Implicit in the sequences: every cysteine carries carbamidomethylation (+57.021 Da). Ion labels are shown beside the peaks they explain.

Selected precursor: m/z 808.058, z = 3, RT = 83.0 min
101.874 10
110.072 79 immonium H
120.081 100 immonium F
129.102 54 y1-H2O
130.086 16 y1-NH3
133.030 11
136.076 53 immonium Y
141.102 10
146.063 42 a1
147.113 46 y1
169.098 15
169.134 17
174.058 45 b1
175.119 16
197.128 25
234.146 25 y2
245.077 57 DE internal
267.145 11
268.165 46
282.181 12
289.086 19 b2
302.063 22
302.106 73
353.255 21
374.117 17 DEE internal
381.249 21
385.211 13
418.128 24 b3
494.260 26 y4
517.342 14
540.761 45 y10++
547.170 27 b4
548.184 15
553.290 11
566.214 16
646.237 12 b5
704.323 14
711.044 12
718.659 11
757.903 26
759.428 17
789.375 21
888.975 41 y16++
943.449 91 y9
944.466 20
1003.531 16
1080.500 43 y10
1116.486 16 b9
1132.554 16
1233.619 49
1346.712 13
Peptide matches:
  [Acetyl]-MDEEVENKVILHGSFASPYSK, 0.99
PTMs: acetylation on the N-terminus; Formula: C107H164N26O36S; Monoisotopic mass: 2421.1522 Da; Cleavages seen: 11 of 20; Stretches of unproven order: E6-V9, G13-S17, P18-Y19

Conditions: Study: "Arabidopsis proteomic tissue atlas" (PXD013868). The origin of the sample is Arabidopsis thaliana. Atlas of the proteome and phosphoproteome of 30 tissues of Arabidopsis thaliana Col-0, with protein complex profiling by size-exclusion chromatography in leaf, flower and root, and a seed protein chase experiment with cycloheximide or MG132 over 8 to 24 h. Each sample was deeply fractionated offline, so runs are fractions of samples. The sample: strain: Columbia-0; genotype: wild type. The protein sample was treated with trypsin for digestion. Instrument = Q Exactive HF; fragmentation = HCD.